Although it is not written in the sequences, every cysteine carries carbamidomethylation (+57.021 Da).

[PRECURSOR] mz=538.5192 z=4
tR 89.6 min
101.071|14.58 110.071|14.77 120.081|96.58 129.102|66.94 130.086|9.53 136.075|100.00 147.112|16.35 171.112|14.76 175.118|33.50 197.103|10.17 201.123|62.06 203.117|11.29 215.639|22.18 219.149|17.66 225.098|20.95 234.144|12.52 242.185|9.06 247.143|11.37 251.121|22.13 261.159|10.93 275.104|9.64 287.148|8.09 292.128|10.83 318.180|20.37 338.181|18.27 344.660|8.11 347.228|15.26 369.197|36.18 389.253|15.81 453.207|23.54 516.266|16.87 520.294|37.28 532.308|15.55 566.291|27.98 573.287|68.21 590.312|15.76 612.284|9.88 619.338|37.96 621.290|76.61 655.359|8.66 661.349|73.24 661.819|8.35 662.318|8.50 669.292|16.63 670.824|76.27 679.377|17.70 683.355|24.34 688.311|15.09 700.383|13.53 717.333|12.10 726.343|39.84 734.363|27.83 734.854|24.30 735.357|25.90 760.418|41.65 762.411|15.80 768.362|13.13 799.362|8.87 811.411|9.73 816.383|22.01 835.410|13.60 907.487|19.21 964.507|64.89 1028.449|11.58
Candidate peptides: {"KLFMYQVGRPNEN[+0.9840]GFGHR": "99%"}
Elemental formula: C96H143N29O26S
Theoretical neutral mass: 2150.0480 Da
Share of listed intensity explained: 51%
Backbone bonds with an ion: 12 of 17
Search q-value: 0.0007
Observed mass: 2150.048 Da
Residues whose order the peaks leave open: K1-L2, G8-R9, P10-E12, G16-H17
Matched peaks:
ion	m/z
y1 +R	175.118
y3 +GH	369.197
y4 +F	516.266
y5 +G	573.287
y5++	287.148
y6 +N[+0.9840]	688.311
y6++	344.660
y9 +PNE	1028.449
y11++ +GR	621.290
y12++ +V	670.824
y13++ +Q	734.854
y14++ +Y	816.383
b2 +KL	242.185
b3 +F	389.253
b4 +M	520.294
b5 +Y	683.355
b6 +Q	811.411
y11-H2O++	612.284
y12-H2O++	661.819
y13-NH3++	726.343
a5	655.359
int. LF	261.159
int. YQ	292.128
imm. Q	101.071
imm. H	110.071
imm. F	120.081
imm. Y	136.075
y12-H2O++ isotope	662.318
y13++ isotope	735.357

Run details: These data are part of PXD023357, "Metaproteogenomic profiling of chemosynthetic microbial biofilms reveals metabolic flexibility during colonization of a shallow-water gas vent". Conditions of this sample: organism: microbial mat metagenome (Epsilon- and Gammaproteobacteria); material: filamentous microbial biofilm; setting: shallow-water marine gas vent, about 3 m depth; extract: total protein, Laemmli buffer and urea, in-gel trypsin digest; method: label-free nanoLC-MS/MS, C18, Q Exactive HF, data-dependent acquisition. Enzyme: trypsin.